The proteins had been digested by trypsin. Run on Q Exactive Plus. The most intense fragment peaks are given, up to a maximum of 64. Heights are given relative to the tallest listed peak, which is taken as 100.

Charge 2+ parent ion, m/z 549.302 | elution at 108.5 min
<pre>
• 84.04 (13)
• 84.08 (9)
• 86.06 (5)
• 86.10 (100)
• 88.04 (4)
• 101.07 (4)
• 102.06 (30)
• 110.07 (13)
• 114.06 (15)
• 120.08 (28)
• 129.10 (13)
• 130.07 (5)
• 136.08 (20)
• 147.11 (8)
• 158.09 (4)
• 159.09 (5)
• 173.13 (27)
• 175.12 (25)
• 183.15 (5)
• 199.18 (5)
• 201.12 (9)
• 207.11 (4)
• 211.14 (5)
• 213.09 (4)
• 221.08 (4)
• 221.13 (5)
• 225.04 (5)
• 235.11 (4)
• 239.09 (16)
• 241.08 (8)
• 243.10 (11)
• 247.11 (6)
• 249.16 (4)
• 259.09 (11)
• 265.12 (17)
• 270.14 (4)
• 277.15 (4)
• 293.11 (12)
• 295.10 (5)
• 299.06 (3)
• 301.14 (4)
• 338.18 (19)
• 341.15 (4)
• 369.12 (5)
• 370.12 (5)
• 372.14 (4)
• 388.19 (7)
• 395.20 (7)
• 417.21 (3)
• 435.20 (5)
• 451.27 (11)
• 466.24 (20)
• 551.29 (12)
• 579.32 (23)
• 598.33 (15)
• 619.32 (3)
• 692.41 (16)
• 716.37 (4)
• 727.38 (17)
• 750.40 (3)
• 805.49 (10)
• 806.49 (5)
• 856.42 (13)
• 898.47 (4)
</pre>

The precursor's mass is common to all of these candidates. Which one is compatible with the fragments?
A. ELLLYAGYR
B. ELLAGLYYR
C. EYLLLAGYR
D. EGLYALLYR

C, EYLLLAGYR. Matched b and y ions by option: 4 for A, 2 for B, 8 for C and 3 for D.

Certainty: high, 99%
Ions assigned: 84.04 = E-H2O immonium | 86.10 = L/I immonium | 102.06 = a1 | 136.08 = Y immonium | 158.09 = y1-NH3 | 175.12 = y1 | 249.16 = int. YL-CO | 265.12 = a2 | 277.15 = int. YL | 293.11 = b2 | 338.18 = y2 | 388.19 = b3-H2O | 395.20 = y3 | 466.24 = y4 | 579.32 = y5 | 692.41 = y6 | 805.49 = y7